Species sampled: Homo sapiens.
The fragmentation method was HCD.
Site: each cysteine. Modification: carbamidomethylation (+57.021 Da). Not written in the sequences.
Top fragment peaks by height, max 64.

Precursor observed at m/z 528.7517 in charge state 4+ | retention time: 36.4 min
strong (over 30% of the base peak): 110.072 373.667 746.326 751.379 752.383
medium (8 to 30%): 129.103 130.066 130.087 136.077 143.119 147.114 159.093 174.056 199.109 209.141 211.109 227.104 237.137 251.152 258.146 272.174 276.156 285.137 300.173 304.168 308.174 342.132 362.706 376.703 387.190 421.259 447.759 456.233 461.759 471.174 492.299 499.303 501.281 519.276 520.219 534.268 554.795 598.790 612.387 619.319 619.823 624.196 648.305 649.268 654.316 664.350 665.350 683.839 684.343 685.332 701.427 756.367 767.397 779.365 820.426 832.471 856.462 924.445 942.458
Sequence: AVHLAVHGHWEEPEDEEK
Confidence: confident
Precursor error: +3.2 ppm
Observed mass: 2110.978 Da
Assigned peaks:
y6: 746.326
immonium H: 110.072
y6²⁺: 373.667
a2: 143.119
immonium W: 159.093
b3: 308.174
y1-H2O: 129.103
y4: 520.219
b9²⁺: 461.759
y1: 147.114
y2-H2O: 258.146
b5: 492.299
b12²⁺ 13C: 684.343
y2: 276.156
y2-NH3²⁺: 130.066
b4: 421.259
y5: 649.268
b12²⁺: 683.839
b11²⁺ 13C: 619.823
b10²⁺: 554.795
y3-H2O: 387.190
y1-NH3: 130.087
b11²⁺: 619.319
b12³⁺: 456.233
internal EPED: 471.174
internal PED: 342.132